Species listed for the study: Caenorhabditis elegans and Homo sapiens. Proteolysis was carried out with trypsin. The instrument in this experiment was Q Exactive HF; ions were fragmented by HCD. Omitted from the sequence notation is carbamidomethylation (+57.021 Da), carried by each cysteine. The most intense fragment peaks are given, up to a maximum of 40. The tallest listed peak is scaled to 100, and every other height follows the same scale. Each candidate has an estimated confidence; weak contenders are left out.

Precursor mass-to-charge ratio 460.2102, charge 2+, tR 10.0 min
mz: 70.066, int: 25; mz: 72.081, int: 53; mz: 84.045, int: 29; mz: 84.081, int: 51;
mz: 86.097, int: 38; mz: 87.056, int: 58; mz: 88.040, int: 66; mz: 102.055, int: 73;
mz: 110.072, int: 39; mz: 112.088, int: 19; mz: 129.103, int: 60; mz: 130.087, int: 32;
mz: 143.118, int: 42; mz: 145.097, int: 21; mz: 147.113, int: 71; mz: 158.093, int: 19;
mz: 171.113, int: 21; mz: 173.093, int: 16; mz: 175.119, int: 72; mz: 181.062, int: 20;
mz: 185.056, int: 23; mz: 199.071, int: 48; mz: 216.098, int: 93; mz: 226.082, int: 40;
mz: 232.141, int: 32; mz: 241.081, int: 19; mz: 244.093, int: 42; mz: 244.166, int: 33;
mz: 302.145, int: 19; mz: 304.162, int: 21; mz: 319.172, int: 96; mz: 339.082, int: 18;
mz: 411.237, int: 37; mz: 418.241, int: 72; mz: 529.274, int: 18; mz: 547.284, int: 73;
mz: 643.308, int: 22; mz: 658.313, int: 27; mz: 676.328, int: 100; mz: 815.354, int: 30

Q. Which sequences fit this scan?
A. NEEEVSGR (99%)

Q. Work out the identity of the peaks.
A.
| m/z | ion |
|---|---|
| 676.328 | y6 |
| 319.172 | y3 |
| 216.098 | a2 |
| 102.055 | imm(E) |
| 547.284 | y5 |
| 418.241 | y4 |
| 175.119 | y1 |
| 87.056 | a1 |
| 72.081 | imm(V) |
| 244.093 | b2 |
| 226.082 | b2-18 |
| 232.141 | y2 |
| 84.045 | imm(E-18) |
| 658.313 | y6-18 |
| 112.088 | imm(R-17) |
| 158.093 | y1-17 |
| 302.145 | y3-17 |
| 529.274 | y5-18 |

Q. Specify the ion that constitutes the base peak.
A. That peak, m/z 676.328, is y6: the last 6 residues (EEVSGR), charge 1+.

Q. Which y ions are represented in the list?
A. y1, y2, y3, y4, y5 and y6.